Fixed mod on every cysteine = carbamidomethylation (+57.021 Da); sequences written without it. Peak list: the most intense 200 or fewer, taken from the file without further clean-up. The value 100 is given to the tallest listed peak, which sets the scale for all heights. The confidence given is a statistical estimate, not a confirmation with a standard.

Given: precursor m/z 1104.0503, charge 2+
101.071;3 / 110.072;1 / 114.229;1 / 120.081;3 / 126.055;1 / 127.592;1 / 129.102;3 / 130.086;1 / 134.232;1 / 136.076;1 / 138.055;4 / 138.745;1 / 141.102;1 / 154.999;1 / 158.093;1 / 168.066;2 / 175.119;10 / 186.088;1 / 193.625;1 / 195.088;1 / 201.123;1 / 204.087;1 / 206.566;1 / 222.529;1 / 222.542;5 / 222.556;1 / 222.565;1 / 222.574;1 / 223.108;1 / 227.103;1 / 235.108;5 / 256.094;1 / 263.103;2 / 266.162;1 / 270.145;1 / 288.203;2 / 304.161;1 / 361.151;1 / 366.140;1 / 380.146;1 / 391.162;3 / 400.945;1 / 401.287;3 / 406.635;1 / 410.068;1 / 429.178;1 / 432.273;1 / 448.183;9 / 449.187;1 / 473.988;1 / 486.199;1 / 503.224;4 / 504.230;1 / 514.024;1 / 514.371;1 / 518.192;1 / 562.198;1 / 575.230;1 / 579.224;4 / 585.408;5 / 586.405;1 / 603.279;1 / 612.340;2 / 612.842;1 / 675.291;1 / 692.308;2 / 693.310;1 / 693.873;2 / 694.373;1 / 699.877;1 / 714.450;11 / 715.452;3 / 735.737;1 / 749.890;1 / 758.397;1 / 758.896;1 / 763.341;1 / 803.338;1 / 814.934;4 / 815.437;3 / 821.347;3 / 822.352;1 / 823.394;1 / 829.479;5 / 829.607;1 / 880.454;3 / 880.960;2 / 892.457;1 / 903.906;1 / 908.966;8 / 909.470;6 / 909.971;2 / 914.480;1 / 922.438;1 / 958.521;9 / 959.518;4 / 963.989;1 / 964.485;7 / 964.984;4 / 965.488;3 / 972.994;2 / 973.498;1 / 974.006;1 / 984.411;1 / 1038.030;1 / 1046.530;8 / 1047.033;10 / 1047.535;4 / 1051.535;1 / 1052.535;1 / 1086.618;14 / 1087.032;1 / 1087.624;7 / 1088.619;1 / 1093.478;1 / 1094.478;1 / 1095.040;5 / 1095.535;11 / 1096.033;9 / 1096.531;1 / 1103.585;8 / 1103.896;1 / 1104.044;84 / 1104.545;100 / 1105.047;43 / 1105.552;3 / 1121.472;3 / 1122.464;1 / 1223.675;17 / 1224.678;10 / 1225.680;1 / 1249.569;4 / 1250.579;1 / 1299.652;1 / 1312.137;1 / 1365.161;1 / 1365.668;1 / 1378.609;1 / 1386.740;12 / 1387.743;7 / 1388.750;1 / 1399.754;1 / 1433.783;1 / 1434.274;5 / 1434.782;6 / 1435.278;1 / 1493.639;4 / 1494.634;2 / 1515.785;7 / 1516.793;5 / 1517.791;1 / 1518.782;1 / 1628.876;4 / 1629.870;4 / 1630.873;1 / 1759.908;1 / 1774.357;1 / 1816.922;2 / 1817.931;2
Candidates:
1) DFQGMLEYHKEDEALLIR - highly likely, 90%
Modified residues: none
Molecular formula: C98H151N25O31S
Calculated mass: 2206.0729 Da
Precursor error: +6.0 ppm
Intensity explained: 87%
Bond coverage: 17 of 17
Protein: Unconventional myosin-Vb (MYO5B, Q9ULV0)
Location: 1465-1482
Organism: Homo sapiens
Observed mass: 2206.086 Da
Residues the ladder does not order: none
Marked peaks:
101.07  imm. Q
110.07  imm. H
120.08  imm. F
136.08  imm. Y
158.09  y1-NH3
175.12  y1
186.09  internal QG
235.11  a2
263.10  b2
266.16  internal HK
288.20  y2
391.16  b3
401.29  y3
448.18  b4
449.19  b4+i
514.37  y4
562.20  b5-NH3
579.22  b5
585.41  y5
612.34  y10^2
612.84  y10^2+i
692.31  b6
693.31  b6+i
693.87  y11^2
694.37  y11^2+i
714.45  y6
715.45  y6+i
758.40  y12^2
803.34  b7-H2O
814.93  y13^2
815.44  y13^2+i
821.35  b7
822.35  b7+i
829.48  y7
880.45  y14^2
880.96  y14^2+i
903.91  b15^2
908.97  y15^2
909.47  y15^2+i
909.97  y15^2+2i
958.52  y8
959.52  y8+i
963.99  y16-H2O^2
964.49  y16-NH3^2
964.98  y16-NH3^2+i
965.49  y16-NH3^2+2i
972.99  y16^2
973.50  y16^2+i
974.01  y16^2+2i
984.41  b8
1046.53  y17^2
1047.03  y17^2+i
1047.54  y17^2+2i
1086.62  y9
1087.62  y9+i
1088.62  y9+2i
1093.48  a9
1094.48  a9+i
1095.04  prec-H2O^2
1095.54  prec-NH3^2
1096.03  prec-NH3^2+i
1096.53  prec-NH3^2+2i
1104.04  prec^2
1104.55  prec^2+i
1105.05  prec^2+2i
1105.55  prec^2+3i
1121.47  b9
1223.68  y10
1224.68  y10+i
1225.68  y10+2i
1249.57  b10
1250.58  b10+i
1378.61  b11
1386.74  y11
1387.74  y11+i
1388.75  y11+2i
1493.64  b12
1494.63  b12+i
1515.79  y12
1516.79  y12+i
1517.79  y12+2i
1518.78  y12+3i
1628.88  y13
1629.87  y13+i
1630.87  y13+2i
1759.91  y14
1816.92  y15
1817.93  y15+i

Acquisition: Taxonomy: Homo sapiens. Sample details: material: kidney tissue; method: LC-MS/MS, Q Exactive HF. enzyme=trypsin. Peptide fragmentation: HCD.